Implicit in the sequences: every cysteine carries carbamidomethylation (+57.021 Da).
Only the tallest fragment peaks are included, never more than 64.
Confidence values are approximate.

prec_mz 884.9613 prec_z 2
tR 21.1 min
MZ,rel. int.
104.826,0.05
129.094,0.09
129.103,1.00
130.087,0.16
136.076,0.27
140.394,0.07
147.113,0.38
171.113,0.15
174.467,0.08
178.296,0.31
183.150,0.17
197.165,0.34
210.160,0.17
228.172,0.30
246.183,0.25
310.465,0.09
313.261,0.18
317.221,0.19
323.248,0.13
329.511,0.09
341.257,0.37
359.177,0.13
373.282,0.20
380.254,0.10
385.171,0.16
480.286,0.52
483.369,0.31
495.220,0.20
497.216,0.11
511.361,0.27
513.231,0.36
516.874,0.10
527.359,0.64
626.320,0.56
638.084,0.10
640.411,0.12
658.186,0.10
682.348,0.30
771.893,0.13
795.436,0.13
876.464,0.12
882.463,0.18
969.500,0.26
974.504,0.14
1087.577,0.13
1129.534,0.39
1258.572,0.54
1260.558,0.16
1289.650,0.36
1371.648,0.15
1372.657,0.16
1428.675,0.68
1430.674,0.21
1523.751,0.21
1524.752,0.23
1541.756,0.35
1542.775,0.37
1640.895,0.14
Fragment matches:
y1-H2O	129.103
y13	1428.675
y11	1258.572
y4	480.286
y10	1129.534
y1	147.113
b3	341.257
b12	1289.650
y14	1541.756
a5	483.369
y6	682.348
b2	228.172
immonium Y	136.076
b5	511.361
y9	969.500
y2	246.183
y14-NH3	1524.752
b14	1523.751
y3	317.221
a3	313.261
y8	882.463
b2-H2O	210.160
y1-NH3	130.087
y12 13C	1372.657
y12	1371.648
internal-IG	171.113
b9	974.504
b3-H2O	323.248
b10	1087.577
y7	795.436
precursor-NH3++	876.464
b6	640.411
Top candidate: KVIGIECSSISDYAVK
Conf.: 99%
Modified residues: only the fixed ones
Chemical formula: C77H129N19O26S
Calculated mass: 1767.9077 Da
Precursor error: +0.2 ppm
Share of listed intensity explained: 64%
Bonds covered: 13 of 15
From protein: Protein arginine N-methyltransferase 1 (PRMT1, Q99873)
Taxon: Homo sapiens
Order taken from the database: K1-V2, S11-D12

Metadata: Material from Homo sapiens was analysed. Sample details: strain: HepG2; material: cell lysate; extract: biotinylated RNA probe streptavidin pull-down; fraction: gel band 06. The peptides come from proteins digested with trypsin. The mass spectrometer was Orbitrap Fusion Lumos.